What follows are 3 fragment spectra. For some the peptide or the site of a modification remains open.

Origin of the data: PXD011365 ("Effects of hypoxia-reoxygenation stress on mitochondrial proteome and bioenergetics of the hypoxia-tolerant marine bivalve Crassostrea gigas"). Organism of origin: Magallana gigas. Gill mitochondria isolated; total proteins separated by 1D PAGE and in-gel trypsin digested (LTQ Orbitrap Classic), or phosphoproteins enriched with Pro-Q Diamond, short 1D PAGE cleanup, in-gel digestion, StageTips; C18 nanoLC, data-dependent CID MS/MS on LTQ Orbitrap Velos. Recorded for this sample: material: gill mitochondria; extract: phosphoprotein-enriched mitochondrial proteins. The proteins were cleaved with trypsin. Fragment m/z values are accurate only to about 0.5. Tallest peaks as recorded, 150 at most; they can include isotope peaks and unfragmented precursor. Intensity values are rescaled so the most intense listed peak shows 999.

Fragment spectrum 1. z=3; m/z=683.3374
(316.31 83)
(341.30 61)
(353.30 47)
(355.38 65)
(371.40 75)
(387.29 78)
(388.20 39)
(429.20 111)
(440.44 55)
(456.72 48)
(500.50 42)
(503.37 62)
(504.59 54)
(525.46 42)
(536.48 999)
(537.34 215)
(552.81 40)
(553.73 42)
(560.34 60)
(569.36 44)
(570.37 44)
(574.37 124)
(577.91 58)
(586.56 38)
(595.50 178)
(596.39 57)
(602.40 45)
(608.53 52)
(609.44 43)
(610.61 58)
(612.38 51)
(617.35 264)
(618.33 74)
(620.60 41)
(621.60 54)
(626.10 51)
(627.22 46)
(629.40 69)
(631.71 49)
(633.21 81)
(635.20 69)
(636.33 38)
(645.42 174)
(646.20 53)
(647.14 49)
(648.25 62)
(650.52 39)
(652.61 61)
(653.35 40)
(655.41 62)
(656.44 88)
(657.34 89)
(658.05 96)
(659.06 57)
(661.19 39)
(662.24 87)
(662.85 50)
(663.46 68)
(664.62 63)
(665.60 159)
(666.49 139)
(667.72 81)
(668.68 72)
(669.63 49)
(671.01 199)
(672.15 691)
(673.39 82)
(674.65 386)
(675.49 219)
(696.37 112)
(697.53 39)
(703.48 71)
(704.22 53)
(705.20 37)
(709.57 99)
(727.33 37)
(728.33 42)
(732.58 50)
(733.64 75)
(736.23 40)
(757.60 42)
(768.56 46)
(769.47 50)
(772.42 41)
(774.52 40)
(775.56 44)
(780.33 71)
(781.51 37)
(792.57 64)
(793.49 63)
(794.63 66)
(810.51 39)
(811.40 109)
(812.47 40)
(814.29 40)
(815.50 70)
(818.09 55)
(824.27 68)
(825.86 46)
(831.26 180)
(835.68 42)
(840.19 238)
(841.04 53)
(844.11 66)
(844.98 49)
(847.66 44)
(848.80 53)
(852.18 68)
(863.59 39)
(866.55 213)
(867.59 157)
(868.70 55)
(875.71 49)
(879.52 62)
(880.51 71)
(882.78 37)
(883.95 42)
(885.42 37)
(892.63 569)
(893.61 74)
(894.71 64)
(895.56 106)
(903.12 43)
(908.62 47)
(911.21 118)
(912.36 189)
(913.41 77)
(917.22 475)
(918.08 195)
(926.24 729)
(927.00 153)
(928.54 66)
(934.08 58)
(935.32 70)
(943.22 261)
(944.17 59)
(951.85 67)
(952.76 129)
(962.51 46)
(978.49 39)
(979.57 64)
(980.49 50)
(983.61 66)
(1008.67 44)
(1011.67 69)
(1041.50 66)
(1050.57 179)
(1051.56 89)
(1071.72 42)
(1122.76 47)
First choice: no peptide assigned

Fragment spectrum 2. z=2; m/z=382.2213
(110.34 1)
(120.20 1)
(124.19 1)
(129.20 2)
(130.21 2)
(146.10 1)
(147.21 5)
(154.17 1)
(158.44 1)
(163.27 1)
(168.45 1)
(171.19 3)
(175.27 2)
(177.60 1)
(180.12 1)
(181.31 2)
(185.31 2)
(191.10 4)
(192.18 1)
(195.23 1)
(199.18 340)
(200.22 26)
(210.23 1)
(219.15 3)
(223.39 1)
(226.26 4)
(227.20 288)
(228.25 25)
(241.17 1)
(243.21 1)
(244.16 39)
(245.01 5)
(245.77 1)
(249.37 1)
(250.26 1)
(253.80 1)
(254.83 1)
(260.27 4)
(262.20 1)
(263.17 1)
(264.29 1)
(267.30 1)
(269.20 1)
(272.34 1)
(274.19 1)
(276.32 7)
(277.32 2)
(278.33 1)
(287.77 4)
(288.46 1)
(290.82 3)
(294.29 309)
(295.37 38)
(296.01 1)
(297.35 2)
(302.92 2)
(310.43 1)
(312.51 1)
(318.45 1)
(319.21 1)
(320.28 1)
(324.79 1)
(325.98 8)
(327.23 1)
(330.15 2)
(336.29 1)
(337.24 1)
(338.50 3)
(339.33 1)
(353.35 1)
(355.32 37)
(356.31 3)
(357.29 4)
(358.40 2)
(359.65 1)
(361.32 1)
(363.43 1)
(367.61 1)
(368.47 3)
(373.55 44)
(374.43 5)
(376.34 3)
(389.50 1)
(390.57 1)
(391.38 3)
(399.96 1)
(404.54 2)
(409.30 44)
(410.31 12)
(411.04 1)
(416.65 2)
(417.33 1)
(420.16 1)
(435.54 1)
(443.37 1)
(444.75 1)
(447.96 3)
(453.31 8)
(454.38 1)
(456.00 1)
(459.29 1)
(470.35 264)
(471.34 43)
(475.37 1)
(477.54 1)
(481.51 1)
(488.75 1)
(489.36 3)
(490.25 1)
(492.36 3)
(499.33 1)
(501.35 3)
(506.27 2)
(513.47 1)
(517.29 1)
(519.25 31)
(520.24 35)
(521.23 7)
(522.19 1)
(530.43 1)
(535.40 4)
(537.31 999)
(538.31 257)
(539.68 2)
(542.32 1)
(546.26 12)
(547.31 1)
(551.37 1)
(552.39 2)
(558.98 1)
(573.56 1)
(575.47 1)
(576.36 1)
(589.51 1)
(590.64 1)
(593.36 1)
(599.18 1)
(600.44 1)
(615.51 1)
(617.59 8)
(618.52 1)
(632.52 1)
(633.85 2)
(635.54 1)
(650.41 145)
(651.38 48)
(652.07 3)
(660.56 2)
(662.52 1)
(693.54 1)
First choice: not identified

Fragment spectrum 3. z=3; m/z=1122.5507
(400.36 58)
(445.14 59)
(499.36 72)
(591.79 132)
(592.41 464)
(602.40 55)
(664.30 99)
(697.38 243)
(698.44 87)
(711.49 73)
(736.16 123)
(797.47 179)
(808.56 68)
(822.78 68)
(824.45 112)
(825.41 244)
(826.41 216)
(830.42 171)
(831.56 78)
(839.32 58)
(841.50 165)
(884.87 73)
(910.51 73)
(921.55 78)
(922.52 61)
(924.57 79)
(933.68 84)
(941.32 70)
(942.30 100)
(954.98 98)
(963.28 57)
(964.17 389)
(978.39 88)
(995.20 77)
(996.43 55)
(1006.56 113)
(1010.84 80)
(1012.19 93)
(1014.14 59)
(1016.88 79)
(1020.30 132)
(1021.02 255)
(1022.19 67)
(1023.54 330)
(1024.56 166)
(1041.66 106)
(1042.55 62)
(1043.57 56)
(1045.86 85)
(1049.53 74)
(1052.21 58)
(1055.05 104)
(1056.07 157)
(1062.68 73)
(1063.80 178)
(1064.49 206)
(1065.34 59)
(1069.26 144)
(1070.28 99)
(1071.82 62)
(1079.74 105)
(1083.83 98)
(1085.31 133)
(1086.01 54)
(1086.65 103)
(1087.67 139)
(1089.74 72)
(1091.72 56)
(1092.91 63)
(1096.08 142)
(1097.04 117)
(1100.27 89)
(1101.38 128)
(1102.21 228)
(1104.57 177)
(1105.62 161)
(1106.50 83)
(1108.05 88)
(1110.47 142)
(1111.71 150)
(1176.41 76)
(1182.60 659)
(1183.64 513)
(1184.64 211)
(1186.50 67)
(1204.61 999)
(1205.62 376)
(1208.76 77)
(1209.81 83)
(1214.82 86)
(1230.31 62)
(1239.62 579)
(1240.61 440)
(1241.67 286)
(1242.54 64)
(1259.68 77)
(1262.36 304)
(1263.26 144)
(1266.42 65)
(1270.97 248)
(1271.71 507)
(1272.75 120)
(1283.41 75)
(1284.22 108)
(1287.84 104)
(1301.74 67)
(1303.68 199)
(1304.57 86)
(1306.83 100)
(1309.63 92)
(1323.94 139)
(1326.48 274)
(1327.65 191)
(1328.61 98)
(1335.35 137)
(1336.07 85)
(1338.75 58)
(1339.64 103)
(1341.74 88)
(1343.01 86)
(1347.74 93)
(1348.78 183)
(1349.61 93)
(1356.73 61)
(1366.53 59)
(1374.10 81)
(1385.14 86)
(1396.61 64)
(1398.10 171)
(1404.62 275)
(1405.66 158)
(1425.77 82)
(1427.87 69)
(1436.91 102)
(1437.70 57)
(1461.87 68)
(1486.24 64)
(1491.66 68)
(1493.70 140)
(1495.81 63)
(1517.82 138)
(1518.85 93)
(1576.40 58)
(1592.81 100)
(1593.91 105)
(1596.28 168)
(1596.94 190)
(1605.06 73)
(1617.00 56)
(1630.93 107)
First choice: unassigned